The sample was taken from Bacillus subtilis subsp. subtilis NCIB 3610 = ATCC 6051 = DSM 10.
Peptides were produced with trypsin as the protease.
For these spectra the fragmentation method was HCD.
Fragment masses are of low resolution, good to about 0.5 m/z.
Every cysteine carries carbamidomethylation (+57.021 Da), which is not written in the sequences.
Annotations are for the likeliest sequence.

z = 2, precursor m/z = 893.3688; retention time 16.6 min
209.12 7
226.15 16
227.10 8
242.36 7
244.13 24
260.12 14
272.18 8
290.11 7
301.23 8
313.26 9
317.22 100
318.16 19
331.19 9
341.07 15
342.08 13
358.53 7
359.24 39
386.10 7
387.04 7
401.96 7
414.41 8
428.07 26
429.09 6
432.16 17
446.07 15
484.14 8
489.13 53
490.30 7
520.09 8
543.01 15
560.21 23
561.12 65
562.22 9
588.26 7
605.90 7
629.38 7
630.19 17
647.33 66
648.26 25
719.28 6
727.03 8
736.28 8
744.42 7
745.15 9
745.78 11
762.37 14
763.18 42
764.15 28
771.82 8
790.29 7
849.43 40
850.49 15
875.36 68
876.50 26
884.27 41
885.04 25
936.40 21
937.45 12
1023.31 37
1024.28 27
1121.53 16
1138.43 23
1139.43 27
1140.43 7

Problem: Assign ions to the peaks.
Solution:
- 226.15: b2-H2O+
- 244.13: b2+
- 260.12: y2+
- 317.22: y3+
- 331.19: a3+
- 341.07: b3-H2O+
- 359.24: b3+
- 428.07: b4-H2O+
- 432.16: y4+
- 446.07: b4+
- 489.13: y5+
- 490.30: y5+ iso1
- 560.21: y6+
- 561.12: b5+
- 562.22: b5+ iso1
- 629.38: y7-H2O+
- 630.19: b6-H2O+ or y7-NH3+
- 647.33: y7+
- 744.42: y8-H2O+
- 745.15: b7-H2O+
- 762.37: y8+
- 763.18: b7+
- 771.82: y16++
- 849.43: y9+
- 850.49: y9+ iso1
- 884.27: precursor-H2O++
- 936.40: y10+
- 937.45: y10+ iso1
- 1023.31: y11+
- 1121.53: b11-H2O+ or y12-NH3+
- 1138.43: y12+
- 1139.43: b11+
- 1140.43: b11+ iso1

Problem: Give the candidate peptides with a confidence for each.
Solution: KDDSDSDSSSDSAGDGLK
Posterior probability: 0.99

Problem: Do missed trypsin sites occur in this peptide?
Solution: 1 missed: after K1.

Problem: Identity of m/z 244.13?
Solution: The ion observed at m/z 244.13 is b2+. It represents the first 2 residues (KD), charge 1+.

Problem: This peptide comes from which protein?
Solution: Uncharacterized membrane protein YrrS (yrrS, O32031), residues 106 to 123.